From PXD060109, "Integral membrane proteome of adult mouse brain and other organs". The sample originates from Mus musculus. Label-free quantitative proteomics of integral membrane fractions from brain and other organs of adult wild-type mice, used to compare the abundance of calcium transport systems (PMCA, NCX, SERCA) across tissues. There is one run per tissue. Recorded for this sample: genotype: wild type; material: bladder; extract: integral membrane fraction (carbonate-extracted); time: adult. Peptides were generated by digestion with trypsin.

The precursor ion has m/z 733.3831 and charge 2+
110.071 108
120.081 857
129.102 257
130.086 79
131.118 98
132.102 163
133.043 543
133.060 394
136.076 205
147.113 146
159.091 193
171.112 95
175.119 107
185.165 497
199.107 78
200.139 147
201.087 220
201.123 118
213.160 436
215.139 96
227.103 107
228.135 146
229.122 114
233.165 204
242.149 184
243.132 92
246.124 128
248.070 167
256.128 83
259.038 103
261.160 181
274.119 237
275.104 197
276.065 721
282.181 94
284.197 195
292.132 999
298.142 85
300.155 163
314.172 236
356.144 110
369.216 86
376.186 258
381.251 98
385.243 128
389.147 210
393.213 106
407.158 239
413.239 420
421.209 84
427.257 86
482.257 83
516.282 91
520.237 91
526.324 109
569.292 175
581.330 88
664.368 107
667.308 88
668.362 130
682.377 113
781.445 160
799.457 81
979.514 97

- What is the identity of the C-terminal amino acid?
  Leucine or isoleucine (L/I).

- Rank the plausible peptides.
  LVAEISSVFLDC(+57.02)L
How sure: 0.99

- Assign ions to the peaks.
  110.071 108 unassigned
120.081 857 imm F
129.102 257 unassigned
130.086 79 unassigned
131.118 98 unassigned
132.102 163 y1
133.043 543 imm C(cam)
133.060 394 unassigned
136.076 205 unassigned
147.113 146 unassigned
159.091 193 unassigned
171.112 95 unassigned
175.119 107 unassigned
185.165 497 a2
199.107 78 unassigned
200.139 147 unassigned
201.087 220 unassigned
201.123 118 unassigned
213.160 436 b2
215.139 96 unassigned
227.103 107 unassigned
228.135 146 unassigned
229.122 114 unassigned
233.165 204 unassigned
242.149 184 unassigned
243.132 92 unassigned
246.124 128 unassigned
248.070 167 unassigned
256.128 83 unassigned
259.038 103 unassigned
261.160 181 unassigned
274.119 237 unassigned
275.104 197 unassigned
276.065 721 unassigned
282.181 94 unassigned
284.197 195 b3
292.132 999 y2
298.142 85 unassigned
300.155 163 int. VAE
314.172 236 int. AEI
356.144 110 unassigned
369.216 86 unassigned
376.186 258 int. FLD
381.251 98 unassigned
385.243 128 a4
389.147 210 y3-H2O
393.213 106 unassigned
407.158 239 y3
413.239 420 b4
421.209 84 int. SSVF
427.257 86 unassigned
482.257 83 unassigned
516.282 91 unassigned
520.237 91 y4
526.324 109 b5
569.292 175 unassigned
581.330 88 unassigned
664.368 107 unassigned
667.308 88 y5
668.362 130 unassigned
682.377 113 b7-H2O
781.445 160 b8-H2O
799.457 81 b8
979.514 97 unassigned

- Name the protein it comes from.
  Sphingosine-1-phosphate lyase 1 (Sgpl1, Q8R0X7), residues 537 to 549.

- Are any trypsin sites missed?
  None present.

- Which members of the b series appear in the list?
  b2, b3, b4, b5 and b8.

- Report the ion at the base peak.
  m/z 292.132 is labelled y2, which refers to the last 2 residues (CL), charge 1+.